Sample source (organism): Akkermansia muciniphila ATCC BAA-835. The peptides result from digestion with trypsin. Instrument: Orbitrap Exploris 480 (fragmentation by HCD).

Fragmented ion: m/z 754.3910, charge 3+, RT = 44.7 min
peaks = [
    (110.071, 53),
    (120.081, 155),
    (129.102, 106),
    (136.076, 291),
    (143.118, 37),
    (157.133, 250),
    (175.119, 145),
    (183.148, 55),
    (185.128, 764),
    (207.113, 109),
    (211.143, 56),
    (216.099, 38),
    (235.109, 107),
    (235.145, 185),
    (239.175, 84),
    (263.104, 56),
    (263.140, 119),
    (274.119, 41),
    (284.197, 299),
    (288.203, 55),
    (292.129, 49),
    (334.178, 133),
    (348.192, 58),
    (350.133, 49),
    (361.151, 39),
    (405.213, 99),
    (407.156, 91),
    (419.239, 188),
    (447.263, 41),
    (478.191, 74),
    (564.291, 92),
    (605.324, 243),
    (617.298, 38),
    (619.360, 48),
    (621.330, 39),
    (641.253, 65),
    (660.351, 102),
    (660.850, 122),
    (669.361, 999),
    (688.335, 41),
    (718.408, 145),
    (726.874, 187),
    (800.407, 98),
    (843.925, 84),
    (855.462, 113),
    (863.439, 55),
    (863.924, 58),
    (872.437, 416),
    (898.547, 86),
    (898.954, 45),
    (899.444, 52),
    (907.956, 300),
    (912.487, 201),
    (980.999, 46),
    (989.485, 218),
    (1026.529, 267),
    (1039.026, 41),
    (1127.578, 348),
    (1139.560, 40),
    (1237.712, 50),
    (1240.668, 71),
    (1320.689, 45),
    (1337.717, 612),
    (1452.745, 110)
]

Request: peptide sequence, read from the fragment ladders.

The precursor ion (m/z 754.3910, charge 3+) has a neutral mass of 2260.151 Da.

y ions: C-terminus first, starting mass water plus a proton (19.018):
y1 175.119: +156.101 = R
y2 288.203: +113.084 = L/I
y3 419.239: +131.036 = M
y4 605.324: +186.085 = W
y5 718.408: +113.084 = L/I
y6 855.462: +137.054 = H
y7 912.487: +57.025 = G
y8 1026.529: +114.042 = N
y9 1127.578: +101.049 = T
y10 1240.668: +113.090 = L/I
y11 1337.717: +97.049 = P
y12 1452.745: +115.028 = D
MH+ minus the last y ion: 808.41 = an unassigned stretch

b series, read from the N-terminus, beginning at a proton (1.007):
b2 185.128: +184.121 = maybe A + L/I; order not shown
b3 284.197: +99.069 = V
b4 447.263: +163.066 = Y

Between the cleavages of b 447.263 and y 1452.745, by the precursor mass: 362.16 = an unassigned stretch

Putting the steps together: {184.121}VY{362.16}DPLTNGHLWMLR. This is not a full sequence. Read L as L or I.

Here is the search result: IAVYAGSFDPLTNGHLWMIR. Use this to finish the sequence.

184.121 Da is IA, whose residues add up to 184.121.
362.16 Da is AGSF, whose residues add up to 362.159.
Calculated mass 2260.146 Da; observed 2260.151 Da.

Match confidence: 99%
Explained peaks: {"110.07": "imm. H", "120.08": "imm. F", "136.08": "imm. Y", "157.13": "a2", "175.12": "y1", "183.15": "int PL-CO", "185.13": "b2", "207.11": "int YA-CO", "211.14": "int PL", "216.10": "int TN", "235.11": "int YA", "235.15": "int VY-CO", "263.10": "int FD", "263.14": "int VY", "284.20": "b3", "288.20": "y2", "292.13": "int YAG", "334.18": "int AVY", "350.13": "int SFD", "405.21": "int AVYA", "407.16": "int GSFD", "419.24": "y3", "447.26": "b4", "564.29": "y9++", "605.32": "y4", "660.35": "y11-H2O++", "660.85": "y11-NH3++", "669.36": "y11++", "718.41": "y5", "726.87": "y12++", "800.41": "y13++", "843.93": "y14++", "855.46": "y6", "863.92": "y15-NH3++", "872.44": "y15++", "898.95": "y16-H2O++", "899.44": "y16-NH3++", "907.96": "y16++", "912.49": "y7", "989.49": "y17++", "1026.53": "y8", "1039.03": "y18++", "1127.58": "y9", "1240.67": "y10", "1320.69": "y11-NH3", "1337.72": "y11", "1452.75": "y12"}